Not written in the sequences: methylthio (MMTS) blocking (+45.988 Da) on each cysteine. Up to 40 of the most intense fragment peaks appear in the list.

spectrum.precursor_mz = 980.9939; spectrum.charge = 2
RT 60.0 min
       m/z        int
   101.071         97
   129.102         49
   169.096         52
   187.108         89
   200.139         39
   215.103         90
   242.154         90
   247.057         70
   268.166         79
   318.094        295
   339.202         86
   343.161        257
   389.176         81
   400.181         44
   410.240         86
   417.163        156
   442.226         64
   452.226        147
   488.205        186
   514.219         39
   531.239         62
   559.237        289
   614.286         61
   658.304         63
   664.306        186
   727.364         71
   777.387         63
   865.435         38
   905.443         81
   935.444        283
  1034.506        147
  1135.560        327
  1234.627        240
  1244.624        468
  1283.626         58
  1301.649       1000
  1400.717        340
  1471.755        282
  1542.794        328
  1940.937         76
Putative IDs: {"DVQVGDIVTVGECRPLSK": "90%"}
PTMs: only the fixed ones
Calculated mass: 1959.9758 Da
Matched intensity: 27%
Protein match: Small ribosomal subunit protein uS17 (rps11, A0AAD8FSZ4)
Neutral mass: 1959.973 Da
Order not shown by the fragments: D1-V2, G5-I7, G11-K18
Identified fragments:
935.444: y8
1034.506: y9
1135.560: y10
1234.627: y11
215.103: b2
343.161: b3
442.226: b4
727.364: b7
129.102: y1-H2O
865.435: y16-NH3^2
187.108: a2
400.181: internal-QVGD
101.071: imm(Q)
Looks chimeric with: CPAVAAVGPIEQLPDYNR [z=2] - b2 247.057, b3 318.094, b4 417.163, y3 452.226, b6 559.237, b7 658.304, y5 664.306, y6 777.387, y7 905.443, y10 1244.624, y11 1301.649, y12 1400.717, y13 1471.755, y14 1542.794

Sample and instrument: The sample derives from Acipenser baerii. The digestion used trypsin. The peptides were measured on Orbitrap Exploris 480.